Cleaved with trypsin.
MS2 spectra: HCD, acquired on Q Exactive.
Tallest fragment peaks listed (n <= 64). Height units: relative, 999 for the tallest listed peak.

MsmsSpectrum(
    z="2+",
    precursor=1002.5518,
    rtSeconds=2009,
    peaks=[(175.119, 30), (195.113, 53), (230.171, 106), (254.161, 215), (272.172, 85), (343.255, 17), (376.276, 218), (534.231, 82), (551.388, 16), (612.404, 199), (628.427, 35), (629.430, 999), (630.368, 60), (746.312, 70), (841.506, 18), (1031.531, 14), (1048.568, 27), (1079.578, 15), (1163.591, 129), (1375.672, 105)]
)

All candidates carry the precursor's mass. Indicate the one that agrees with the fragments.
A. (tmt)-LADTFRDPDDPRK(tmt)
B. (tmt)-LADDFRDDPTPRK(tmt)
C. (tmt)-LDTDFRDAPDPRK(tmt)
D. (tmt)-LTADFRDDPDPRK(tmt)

Choose D, (tmt)-LTADFRDDPDPRK(tmt). The matched b and y ions number 6 for A, 4 for B, 6 for C and 8 for D.

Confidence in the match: 0.99
Assignments: 376.276 [y1+], 629.430 [y3+], 841.506 [y5+], 343.255 [b1+], 630.368 [b4+], 1048.568 [b7+], 1163.591 [b8+], 1375.672 [b10+], 612.404 [y3-NH3+], 1031.531 [b7-NH3+], 254.161 [internal PR], 534.231 [internal DFRD], 230.171 [whole tag]